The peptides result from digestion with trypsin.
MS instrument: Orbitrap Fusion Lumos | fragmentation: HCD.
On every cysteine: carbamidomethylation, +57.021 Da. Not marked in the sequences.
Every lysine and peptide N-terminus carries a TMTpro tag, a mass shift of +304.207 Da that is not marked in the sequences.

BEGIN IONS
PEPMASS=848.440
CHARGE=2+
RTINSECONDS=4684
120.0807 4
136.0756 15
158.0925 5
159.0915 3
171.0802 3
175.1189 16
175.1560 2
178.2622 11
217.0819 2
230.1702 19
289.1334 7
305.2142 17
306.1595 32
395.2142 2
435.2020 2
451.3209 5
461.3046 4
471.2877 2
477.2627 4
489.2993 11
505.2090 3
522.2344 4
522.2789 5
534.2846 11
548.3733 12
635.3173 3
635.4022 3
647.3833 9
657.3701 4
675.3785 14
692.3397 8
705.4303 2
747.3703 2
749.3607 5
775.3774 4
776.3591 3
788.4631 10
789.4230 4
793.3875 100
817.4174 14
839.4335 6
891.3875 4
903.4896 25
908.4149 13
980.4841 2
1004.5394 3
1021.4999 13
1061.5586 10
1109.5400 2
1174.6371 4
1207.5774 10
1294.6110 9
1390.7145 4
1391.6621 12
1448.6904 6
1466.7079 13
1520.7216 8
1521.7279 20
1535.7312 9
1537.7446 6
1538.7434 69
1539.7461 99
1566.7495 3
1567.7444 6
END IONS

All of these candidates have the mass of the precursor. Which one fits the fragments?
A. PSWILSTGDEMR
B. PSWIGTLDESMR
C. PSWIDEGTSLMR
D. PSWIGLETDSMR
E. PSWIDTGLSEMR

E fits best. Totals of matched b and y ions: 12 for A, 13 for B, 13 for C, 11 for D and 19 for E.

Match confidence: firm
Labelled peaks: 158.09 y1-NH3, 159.09 imm. W, 175.12 y1, 217.08 int DT, 289.13 y2-NH3, 305.21 cleaved tag, 306.16 y2, 435.20 y3, 461.30 a2, 471.29 b2-H2O, 489.30 b2, 505.21 y4-NH3, 522.23 y4, 635.32 y5, 647.38 a3, 657.37 b3-H2O, 675.38 b3, 692.34 y6, 775.38 y7-H2O, 776.36 y7-NH3, 788.46 b4, 793.39 y7, 839.43 prec-H2O(2+), 891.39 y8-NH3, 903.49 b5, 908.41 y8, 1004.54 b6, 1021.50 y9, 1061.56 b7, 1174.64 b8, 1207.58 y10, 1294.61 y11, 1390.71 b10